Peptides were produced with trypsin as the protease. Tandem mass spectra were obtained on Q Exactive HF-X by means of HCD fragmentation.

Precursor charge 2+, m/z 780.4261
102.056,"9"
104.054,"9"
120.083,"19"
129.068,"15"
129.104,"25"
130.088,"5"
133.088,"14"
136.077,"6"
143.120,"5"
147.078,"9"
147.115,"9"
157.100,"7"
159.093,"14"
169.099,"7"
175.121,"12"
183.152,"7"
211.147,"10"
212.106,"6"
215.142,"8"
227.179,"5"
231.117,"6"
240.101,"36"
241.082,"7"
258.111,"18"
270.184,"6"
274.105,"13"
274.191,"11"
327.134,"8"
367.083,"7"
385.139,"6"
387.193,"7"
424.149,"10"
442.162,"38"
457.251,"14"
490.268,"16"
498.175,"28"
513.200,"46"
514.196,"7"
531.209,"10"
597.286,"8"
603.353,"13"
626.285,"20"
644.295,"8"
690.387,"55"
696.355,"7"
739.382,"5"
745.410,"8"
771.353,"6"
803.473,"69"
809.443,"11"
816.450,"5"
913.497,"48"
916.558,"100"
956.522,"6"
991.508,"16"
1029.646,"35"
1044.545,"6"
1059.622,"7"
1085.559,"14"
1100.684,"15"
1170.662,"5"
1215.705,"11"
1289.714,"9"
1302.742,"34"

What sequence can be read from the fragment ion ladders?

With a charge of 2+, the precursor at m/z 780.4261 amounts to 1558.838 Da as a neutral molecule.

y series (read from the C-terminus; start 19.018, water plus a proton):
y1 175.121: +156.103 = R
y2 274.191: +99.070 = V
y4 490.268: +216.077 = a gap consistent with C + L/I, or D + T, or E + S
y5 603.353: +113.085 = L/I
y6 690.387: +87.034 = S
y7 803.473: +113.086 = L/I
y8 916.558: +113.085 = L/I
y9 1029.646: +113.088 = L/I
y10 1100.684: +71.038 = A
y11 1215.705: +115.021 = D
y12 1302.742: +87.037 = S
From the last y ion to the intact peptide (MH+): 257.10 = a gap consistent with A + W, or E + Q

b series, reading in from the N-terminus, initial value a proton (1.007):
b2 258.111: +257.104 = a gap consistent with A + W, or E + Q
b? 531.209: +273.098 = a gap consistent with S + W
b? 644.295: +113.086 = L/I

That gives <gap 257.104>SDALLLSL<gap 216.077>VR; these steps do not settle the rest. Each L may be isoleucine.

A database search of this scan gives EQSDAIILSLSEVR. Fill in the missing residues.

Gap 257.104 -> EQ (257.101)
Gap 216.077 -> SE (216.075)
Calculated mass 1558.820 Da; observed 1558.838 Da.

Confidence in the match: very high, 99%
Annotated peaks: y8 at 916.558 | y7 at 803.473 | y6 at 690.387 | b5-H2O at 513.200 | b4-H2O at 442.162 | b2-H2O at 240.101 | y9 at 1029.646 | y12 at 1302.742 | b6-H2O at 626.285 | b2 at 258.111 | y4 at 490.268 | y10 at 1100.684 | int. SDA at 274.105 | y5 at 603.353 | y1 at 175.121 | y11 at 1215.705 | y2 at 274.191 | b5 at 531.209 | a1 at 102.056 | b3-H2O at 327.134 | b6 at 644.295 | b2-NH3 at 241.082 | int. SDAI at 387.193 | int. II at 227.179